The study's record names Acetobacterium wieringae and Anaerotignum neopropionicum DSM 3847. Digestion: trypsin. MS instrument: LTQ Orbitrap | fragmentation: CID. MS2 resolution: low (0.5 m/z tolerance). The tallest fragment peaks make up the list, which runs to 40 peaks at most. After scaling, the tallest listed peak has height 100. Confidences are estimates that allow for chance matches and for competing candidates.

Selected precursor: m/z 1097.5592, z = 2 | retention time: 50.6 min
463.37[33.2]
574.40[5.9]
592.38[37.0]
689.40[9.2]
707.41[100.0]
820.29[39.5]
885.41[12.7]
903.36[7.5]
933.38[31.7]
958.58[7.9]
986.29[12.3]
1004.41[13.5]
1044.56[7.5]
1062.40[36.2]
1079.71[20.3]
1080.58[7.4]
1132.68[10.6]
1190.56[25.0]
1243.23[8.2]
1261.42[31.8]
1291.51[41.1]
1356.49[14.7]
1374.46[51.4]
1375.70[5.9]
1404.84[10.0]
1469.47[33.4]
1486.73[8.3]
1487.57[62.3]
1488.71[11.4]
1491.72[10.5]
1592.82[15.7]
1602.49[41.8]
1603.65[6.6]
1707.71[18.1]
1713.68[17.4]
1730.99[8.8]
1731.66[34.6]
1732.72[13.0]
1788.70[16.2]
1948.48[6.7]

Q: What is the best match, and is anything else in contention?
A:
  FIILDTSLTQELLDEGC[Carbamidomethyl]AR: 99%

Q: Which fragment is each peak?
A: 463.37 y4, 592.38 y5 +E, 707.41 y6 +D, 820.29 y7 +L, 933.38 y8 +L, 1062.40 y9 +E, 1190.56 y10 +Q, 1291.51 y11 +T, 1404.84 y12 +L, 1491.72 y13 +S, 1592.82 y14 +T, 1707.71 y15 +D, 903.36 b8, 1004.41 b9 +T, 1132.68 b10 +Q, 1261.42 b11 +E, 1374.46 b12 +L, 1487.57 b13 +L, 1602.49 b14 +D, 1731.66 b15 +E, 1788.70 b16 +G, 1044.56 y9-H2O, 958.58 y17-H2O^2, 885.41 b8-H2O, 986.29 b9-H2O, 1356.49 b12-H2O, 1713.68 b15-H2O, 574.40 a5, 1488.71 b13 isotope, 1603.65 b14 isotope, 1732.72 b15 isotope

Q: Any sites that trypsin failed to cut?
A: None present.

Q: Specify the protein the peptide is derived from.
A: Isoleucine--tRNA ligase (ileS, A0A1F2PKG7, Acetobacterium wieringae), residues 939 to 957.

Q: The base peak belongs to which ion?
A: For m/z 707.41, the assignment is y6: the last 6 residues (DEGCAR), charge 1+.